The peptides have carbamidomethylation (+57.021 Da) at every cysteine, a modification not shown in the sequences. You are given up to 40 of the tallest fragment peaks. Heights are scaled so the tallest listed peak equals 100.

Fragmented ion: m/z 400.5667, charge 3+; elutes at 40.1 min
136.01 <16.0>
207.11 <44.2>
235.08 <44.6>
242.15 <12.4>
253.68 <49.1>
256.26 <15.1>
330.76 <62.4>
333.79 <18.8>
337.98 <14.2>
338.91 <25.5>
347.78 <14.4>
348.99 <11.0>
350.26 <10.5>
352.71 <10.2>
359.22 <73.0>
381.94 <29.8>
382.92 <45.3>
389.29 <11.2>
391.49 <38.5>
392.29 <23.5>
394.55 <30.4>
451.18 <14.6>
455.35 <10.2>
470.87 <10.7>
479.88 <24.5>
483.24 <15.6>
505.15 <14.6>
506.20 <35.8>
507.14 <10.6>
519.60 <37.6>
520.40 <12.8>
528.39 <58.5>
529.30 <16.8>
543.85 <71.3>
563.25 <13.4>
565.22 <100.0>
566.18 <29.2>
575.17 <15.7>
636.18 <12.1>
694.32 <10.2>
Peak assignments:
- y7^2, 359.22
- y10^2, 543.85
- y6^2, 330.76
- y4^2, 253.68
- y4, 506.20
- parent-H2O^3, 394.55
- b7-H2O^2, 338.91
- y9^2, 479.88
- imm(Y), 136.01
- b4, 483.24
- b7^2, 347.78
- y5, 563.25
- b2, 242.15
- y4 13C, 507.14
- a4, 455.35
- b7, 694.32
Call: IKQLGPGPAYR, 99%
Formula: C55H90N16O14
Calculated mass: 1198.6822 Da
Precursor mass error: -3.3 ppm
Matched intensity: 43%
Bonds covered: 6 of 10
Observed mass: 1198.678 Da

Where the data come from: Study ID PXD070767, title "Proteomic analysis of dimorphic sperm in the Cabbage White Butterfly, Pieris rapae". Organism: Pieris rapae rapae. Experimental condition: health: wild-caught adult male. Proteolytic enzyme: trypsin. MS/MS on Orbitrap Fusion Lumos, fragmentation by CID. Fragment masses are of low resolution, good to about 0.5 m/z.